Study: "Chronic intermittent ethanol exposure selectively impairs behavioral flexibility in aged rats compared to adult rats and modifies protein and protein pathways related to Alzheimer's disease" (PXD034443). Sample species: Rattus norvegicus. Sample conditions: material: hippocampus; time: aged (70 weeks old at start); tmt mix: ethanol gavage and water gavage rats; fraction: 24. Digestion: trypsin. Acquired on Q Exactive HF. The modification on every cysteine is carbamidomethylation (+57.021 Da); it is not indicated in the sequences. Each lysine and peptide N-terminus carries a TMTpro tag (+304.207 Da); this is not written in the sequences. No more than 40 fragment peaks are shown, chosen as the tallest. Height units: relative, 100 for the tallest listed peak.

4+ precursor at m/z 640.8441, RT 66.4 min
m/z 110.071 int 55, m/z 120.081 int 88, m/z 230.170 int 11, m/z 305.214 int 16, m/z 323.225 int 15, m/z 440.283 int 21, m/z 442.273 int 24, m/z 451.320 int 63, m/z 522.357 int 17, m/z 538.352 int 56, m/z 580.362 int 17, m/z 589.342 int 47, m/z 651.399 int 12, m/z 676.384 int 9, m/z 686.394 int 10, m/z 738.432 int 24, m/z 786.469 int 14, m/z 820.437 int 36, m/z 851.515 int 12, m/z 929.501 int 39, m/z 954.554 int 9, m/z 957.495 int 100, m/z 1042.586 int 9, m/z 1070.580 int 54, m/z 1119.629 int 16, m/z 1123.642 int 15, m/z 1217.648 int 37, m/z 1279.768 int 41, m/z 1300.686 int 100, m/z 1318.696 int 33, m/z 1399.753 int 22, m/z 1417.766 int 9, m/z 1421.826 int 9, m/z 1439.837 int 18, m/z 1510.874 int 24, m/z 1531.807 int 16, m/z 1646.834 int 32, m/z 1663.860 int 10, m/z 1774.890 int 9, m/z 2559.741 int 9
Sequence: EIESGHIFTVNDQFTSK
Confidence: 99%
Formula: C102[13C]14H180N24[15N]4O36
Mass error: +0.3 ppm
Bond coverage: 12 of 16
Species: Rattus norvegicus
Neutral mass: 2559.347 Da
Order not fixed by the main ion series: E1-E3, S4-G5, F14-T15
Fragment annotation:
m/z 110.071 int 55 label imm(H), m/z 120.081 int 88 label imm(F), m/z 230.170 int 11 label ?, m/z 305.214 int 16 label cleaved tag, m/z 323.225 int 15 label ?, m/z 440.283 int 21 label ?, m/z 442.273 int 24 label ?, m/z 451.320 int 63 label y1+, m/z 522.357 int 17 label ?, m/z 538.352 int 56 label y2+, m/z 580.362 int 17 label ?, m/z 589.342 int 47 label ?, m/z 651.399 int 12 label ?, m/z 676.384 int 9 label b3+, m/z 686.394 int 10 label ?, m/z 738.432 int 24 label ?, m/z 786.469 int 14 label y4+, m/z 820.437 int 36 label b5+, m/z 851.515 int 12 label ?, m/z 929.501 int 39 label a6+, m/z 954.554 int 9 label ?, m/z 957.495 int 100 label b6+, m/z 1042.586 int 9 label a7+, m/z 1070.580 int 54 label b7+, m/z 1119.629 int 16 label ?, m/z 1123.642 int 15 label ?, m/z 1217.648 int 37 label b8+, m/z 1279.768 int 41 label ?, m/z 1300.686 int 100 label b9-H2O+, m/z 1318.696 int 33 label b9+, m/z 1399.753 int 22 label b10-H2O+, m/z 1417.766 int 9 label b10+, m/z 1421.826 int 9 label ?, m/z 1439.837 int 18 label ?, m/z 1510.874 int 24 label ?, m/z 1531.807 int 16 label b11+, m/z 1646.834 int 32 label b12+, m/z 1663.860 int 10 label ?, m/z 1774.890 int 9 label b13+, m/z 2559.741 int 9 label ?